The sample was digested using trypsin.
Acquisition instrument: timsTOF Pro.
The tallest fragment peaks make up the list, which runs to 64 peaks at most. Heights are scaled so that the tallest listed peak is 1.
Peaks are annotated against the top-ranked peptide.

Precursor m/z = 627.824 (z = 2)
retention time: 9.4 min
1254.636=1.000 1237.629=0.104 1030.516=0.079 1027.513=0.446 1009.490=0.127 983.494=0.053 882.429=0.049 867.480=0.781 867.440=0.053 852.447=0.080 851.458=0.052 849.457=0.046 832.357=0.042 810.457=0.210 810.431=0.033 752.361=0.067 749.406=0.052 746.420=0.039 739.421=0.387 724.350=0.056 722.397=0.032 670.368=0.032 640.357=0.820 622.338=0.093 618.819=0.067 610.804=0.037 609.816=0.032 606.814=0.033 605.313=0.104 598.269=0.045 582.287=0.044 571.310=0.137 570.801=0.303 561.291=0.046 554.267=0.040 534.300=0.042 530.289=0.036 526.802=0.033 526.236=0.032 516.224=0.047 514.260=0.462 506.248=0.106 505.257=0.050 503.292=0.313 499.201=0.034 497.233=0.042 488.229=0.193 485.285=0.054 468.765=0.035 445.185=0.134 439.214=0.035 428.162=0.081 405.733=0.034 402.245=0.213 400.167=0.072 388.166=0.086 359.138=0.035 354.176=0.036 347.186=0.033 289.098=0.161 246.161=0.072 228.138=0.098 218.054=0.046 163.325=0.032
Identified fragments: 402.245 y4 | 503.292 y5 | 640.357 y6 | 739.421 y7 | 810.457 y8 | 405.733 y8²⁺ | 867.480 y9 | 1027.513 y10 | 514.260 y10²⁺ | 570.801 y11²⁺ | 228.138 b2 | 388.166 b3 | 445.185 b4 | 516.224 b5 | 752.361 b7 | 1009.490 b10 | 485.285 y5-H2O | 622.338 y6-H2O | 722.397 y7-NH3 | 488.229 a5 | 618.819 prec-H2O²⁺ | 1254.636 prec | 289.098 internal-C[Carbamidomethyl]GA
ID: [Carbamidomethyl]-GLC[Carbamidomethyl]GAVHTGVAR - more likely than not, 80% / none of these - less likely, 20%
Neutral mass: 1253.633 Da